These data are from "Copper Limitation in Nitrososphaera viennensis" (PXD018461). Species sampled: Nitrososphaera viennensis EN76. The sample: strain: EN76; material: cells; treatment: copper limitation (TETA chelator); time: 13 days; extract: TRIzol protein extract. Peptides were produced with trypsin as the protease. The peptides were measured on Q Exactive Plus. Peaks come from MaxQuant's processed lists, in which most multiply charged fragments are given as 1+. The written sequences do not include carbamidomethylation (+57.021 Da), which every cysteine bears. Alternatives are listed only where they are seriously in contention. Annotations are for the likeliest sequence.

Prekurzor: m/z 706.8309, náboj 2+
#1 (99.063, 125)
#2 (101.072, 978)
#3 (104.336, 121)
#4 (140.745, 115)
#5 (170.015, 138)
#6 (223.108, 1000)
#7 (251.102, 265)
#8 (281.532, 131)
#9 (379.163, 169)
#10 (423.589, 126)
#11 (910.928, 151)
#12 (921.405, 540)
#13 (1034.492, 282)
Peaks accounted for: 921.41 is y9 | 1034.49 is y10 +L | 251.10 is b2 +SY | 379.16 is b3 +Q | 223.11 is a2 | 101.07 is Q immonium
Best candidate: SYQLDVGGSEETK
Certainty: 90%
Other candidates: none
Formula: C59H93N15O25
Error: +0.4 ppm
Explained intensity: 78%
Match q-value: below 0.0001
Protein: Putative myo-inositol-1-phosphate synthase (NVIE_008100, A0A060HP99)
Position in protein: 204-216
Taxon: Nitrososphaera viennensis
Precursor neutral mass: 1411.647 Da